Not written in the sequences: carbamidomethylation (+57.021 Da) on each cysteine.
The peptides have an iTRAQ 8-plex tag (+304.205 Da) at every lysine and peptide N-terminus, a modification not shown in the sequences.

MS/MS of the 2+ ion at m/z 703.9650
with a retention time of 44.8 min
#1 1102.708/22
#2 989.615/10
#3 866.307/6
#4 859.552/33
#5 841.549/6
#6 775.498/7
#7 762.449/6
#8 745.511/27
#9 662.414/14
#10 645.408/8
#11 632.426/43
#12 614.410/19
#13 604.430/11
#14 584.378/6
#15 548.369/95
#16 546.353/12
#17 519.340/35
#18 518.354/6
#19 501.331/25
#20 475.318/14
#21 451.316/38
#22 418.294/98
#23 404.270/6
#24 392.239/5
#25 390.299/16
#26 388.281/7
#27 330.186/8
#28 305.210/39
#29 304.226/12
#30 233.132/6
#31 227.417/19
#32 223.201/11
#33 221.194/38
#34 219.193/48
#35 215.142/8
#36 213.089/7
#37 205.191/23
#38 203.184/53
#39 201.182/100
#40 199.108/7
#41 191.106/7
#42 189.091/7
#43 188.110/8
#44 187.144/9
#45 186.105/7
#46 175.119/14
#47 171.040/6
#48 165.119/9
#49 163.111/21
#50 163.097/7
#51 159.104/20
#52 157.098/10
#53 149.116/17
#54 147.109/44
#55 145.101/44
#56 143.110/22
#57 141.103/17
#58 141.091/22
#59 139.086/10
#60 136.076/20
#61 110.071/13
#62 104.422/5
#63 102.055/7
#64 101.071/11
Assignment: LTLLNPK - 0.99
Elemental formula: C51[13C]14H115N15[15N]2O16; Calculated monoisotopic mass: 1405.9118 Da; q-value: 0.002; Source protein: ATP-citrate synthase (ACLY, A0A8C2R286); Protein positions: 266-272; Precursor neutral mass: 1405.915 Da; Order not fixed by the main ion series: none
Peak identities: 305.210 -> cleaved tag, 390.299 -> a1, 418.294 -> b1, 451.316 -> y1, 501.331 -> b2-H2O, 519.340 -> b2, 548.369 -> y2, 604.430 -> a3, 614.410 -> b3-H2O, 632.426 -> b3, 662.414 -> y3, 745.511 -> b4, 775.498 -> y4, 841.549 -> b5-H2O, 859.552 -> b5, 989.615 -> y6

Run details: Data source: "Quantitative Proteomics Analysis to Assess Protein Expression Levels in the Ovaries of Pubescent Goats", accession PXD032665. The sample was prepared from Capra hircus. Recorded for this sample: strain: Anhui white goat; material: ovary; itraq mix: prepubertal and pubertal ovaries. Enzyme: trypsin. Instrument | Q Exactive HF.